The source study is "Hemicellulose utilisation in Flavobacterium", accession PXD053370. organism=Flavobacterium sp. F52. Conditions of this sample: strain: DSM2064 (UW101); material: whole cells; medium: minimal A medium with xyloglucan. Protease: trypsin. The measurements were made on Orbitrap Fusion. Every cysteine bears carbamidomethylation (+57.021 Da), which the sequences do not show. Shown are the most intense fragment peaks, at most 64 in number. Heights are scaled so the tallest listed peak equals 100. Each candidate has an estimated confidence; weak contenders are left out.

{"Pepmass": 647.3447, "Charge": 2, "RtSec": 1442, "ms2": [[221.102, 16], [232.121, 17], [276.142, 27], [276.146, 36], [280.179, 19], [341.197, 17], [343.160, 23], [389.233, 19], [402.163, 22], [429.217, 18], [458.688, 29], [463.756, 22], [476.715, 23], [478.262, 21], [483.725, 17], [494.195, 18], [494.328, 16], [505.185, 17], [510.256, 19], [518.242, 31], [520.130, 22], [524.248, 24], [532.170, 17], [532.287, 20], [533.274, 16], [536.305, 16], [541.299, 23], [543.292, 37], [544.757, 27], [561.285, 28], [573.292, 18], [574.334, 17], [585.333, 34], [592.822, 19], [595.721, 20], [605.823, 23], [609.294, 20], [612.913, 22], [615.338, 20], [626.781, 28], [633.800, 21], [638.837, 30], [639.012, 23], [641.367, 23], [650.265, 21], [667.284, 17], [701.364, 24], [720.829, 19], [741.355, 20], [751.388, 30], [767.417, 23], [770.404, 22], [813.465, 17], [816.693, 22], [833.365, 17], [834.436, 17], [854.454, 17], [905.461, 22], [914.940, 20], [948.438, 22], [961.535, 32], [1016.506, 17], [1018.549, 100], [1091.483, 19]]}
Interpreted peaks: 389.23 y3, 536.31 y4, 751.39 y6, 961.54 y8, 276.14 b2, 543.29 b5, 905.46 b8, 1018.55 b9, 741.36 b7-NH3, 638.84 prec-NH3^2
Candidates, best first:
* M[Oxidation]KGPISQFIEK: 99%
Modified residues: oxidation on M1
Calculated mass: 1292.6799 Da
Precursor mass error: -3.9 ppm
Bond coverage: 6 of 10
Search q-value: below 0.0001
Residues whose order the peaks leave open: M1-K2, P4-I5, S6-Q7, E10-K11